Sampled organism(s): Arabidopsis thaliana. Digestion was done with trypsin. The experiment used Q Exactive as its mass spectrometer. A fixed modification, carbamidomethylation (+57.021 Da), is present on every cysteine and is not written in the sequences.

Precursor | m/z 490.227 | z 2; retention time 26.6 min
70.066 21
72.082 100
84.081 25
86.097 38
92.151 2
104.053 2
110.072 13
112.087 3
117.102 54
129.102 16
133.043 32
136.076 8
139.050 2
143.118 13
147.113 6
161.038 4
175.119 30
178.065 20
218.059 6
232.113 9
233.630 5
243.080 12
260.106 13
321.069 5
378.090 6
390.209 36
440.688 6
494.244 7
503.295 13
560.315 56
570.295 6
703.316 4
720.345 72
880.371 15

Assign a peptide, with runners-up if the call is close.
VCCGLGSAR [confident, 99%]

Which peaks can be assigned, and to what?
175.119 -> y1, 390.209 -> y4, 503.295 -> y5, 560.315 -> y6, 720.345 -> y7, 880.371 -> y8, 440.688 -> y8++, 260.106 -> b2, 703.316 -> y7-NH3, 232.113 -> a2, 218.059 -> int. CG, 321.069 -> int. CC, 378.090 -> int. CCG, 72.082 -> V immonium, 86.097 -> L/I immonium, 112.087 -> R-NH3 immonium, 133.043 -> C(cam) immonium

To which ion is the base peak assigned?
m/z 72.082 is V immonium: the immonium ion of valine.